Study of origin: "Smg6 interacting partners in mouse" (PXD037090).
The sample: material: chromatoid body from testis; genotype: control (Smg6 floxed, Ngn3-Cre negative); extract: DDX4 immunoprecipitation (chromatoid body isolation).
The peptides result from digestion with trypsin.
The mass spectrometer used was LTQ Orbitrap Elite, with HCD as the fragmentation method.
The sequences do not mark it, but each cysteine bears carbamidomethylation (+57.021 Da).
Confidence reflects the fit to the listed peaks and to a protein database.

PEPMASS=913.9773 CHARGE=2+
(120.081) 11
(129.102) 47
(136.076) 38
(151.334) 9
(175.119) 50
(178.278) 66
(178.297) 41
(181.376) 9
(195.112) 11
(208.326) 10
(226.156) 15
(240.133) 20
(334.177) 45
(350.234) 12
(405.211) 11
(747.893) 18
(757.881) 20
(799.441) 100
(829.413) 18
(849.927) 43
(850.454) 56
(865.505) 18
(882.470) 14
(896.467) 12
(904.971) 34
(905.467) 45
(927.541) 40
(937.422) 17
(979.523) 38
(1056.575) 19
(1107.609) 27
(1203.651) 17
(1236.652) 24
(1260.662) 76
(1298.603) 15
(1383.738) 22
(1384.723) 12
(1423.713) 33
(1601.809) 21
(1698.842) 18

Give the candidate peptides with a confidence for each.
KPSMFEKESYAQILR
Est. probability: 99%

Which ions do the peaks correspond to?
| m/z | ion |
|---|---|
| 175.119 | y1+ |
| 979.523 | y8+ |
| 1107.609 | y9+ |
| 1236.652 | y10+ |
| 1383.738 | y11+ |
| 757.881 | y12++ |
| 1601.809 | y13+ |
| 1698.842 | y14+ |
| 849.927 | y14++ |
| 226.156 | b2+ |
| 1298.603 | b11+ |
| 904.971 | p-H2O++ |
| 905.467 | p-NH3++ |
| 120.081 | imm. F |
| 136.076 | imm. Y |
Apparently also in the isolation window: GIYAYGFEKPSAIQQR [z=2] - b3+ 334.177, b4+ 405.211, y7+ 799.441, y9+ 1056.575, y10+ 1203.651, y11+ 1260.662